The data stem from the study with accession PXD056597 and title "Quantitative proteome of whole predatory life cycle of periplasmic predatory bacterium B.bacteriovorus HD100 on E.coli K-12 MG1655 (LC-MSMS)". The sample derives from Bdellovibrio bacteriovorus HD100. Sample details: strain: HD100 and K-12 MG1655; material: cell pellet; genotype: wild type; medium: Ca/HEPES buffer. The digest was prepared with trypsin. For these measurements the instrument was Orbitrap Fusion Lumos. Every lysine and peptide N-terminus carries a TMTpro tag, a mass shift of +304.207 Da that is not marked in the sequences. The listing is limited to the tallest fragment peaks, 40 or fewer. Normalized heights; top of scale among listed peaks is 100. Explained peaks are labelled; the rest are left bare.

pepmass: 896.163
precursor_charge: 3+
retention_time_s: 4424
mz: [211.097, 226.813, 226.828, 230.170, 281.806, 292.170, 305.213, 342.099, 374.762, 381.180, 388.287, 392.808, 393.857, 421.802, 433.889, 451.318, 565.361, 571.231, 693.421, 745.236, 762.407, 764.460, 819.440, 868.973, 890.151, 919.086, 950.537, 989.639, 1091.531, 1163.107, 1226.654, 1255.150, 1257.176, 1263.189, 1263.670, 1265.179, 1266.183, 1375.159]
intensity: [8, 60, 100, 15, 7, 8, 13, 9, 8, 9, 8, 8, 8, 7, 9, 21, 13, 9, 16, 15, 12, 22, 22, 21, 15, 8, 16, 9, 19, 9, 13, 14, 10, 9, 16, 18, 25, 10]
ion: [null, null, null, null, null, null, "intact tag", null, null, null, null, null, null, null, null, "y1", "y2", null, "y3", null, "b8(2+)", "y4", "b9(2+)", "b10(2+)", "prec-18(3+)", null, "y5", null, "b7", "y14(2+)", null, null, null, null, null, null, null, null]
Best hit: GWEELGDKNVWAQNK (prob. 0.99)
Chemical formula: C103[13C]21H191N25[15N]6O34
Calculated monoisotopic mass: 2685.4696 Da
Explained intensity: 32%
Bonds covered: 9 of 14
From protein: Putative transferase (Bd3156, Q6MIJ9)
Protein positions: 337-351